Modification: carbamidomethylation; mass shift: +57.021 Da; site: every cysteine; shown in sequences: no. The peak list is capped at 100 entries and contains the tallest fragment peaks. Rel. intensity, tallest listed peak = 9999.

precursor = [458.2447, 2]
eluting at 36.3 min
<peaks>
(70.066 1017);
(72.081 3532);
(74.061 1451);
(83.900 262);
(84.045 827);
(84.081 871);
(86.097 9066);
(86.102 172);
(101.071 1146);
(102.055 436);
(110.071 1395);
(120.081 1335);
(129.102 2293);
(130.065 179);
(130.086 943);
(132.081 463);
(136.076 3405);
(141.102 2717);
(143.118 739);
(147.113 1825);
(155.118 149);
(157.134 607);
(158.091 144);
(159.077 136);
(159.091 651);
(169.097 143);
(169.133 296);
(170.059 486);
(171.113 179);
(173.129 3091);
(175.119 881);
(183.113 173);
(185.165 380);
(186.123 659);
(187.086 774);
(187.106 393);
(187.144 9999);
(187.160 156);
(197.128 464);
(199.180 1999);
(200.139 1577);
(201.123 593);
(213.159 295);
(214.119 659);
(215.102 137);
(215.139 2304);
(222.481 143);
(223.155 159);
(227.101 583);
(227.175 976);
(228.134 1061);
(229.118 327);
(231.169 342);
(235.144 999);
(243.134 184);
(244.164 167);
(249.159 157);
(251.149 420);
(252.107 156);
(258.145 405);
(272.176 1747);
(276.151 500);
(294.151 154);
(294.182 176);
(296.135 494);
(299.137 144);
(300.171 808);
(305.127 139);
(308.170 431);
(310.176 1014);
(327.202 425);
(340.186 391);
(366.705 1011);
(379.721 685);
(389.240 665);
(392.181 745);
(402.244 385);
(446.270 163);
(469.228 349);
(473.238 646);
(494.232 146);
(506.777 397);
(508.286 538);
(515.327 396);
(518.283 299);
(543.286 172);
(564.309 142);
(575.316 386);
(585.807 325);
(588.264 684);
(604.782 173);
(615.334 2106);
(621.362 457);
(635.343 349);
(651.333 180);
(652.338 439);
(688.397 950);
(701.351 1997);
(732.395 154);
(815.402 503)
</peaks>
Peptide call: TLLDYYK
Match confidence: 98%
Modifications: none
Chemical formula: C44H66N8O13
Calculated mass: 914.4749 Da
Precursor error: -0.1 ppm
Bonds covered: 5 of 6
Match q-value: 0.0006
Protein: MOSC domain-containing protein (PSYICH_LOCUS7848, A0A9P0CLJ0)
Residues the ladder does not order: T1-L2
Marked peaks: 74.061 (a1), 84.081 (immonium K-NH3), 86.097 (immonium L/I), 129.102 (y1-H2O), 130.086 (y1-NH3), 136.076 (immonium Y), 147.113 (y1), 187.144 (a2), 197.128 (b2-H2O), 215.139 (b2), 310.176 (y2), 392.181 (int(LDY)), 473.238 (y3), 588.264 (y4), 701.351 (y5)

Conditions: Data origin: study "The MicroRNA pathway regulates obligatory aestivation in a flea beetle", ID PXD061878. The specimen is from Psylliodes chrysocephalus. Experimental condition: material: whole body, adult females (pool of 4). Cleaved with trypsin. Mass spectrometer Q Exactive, fragmentation HCD.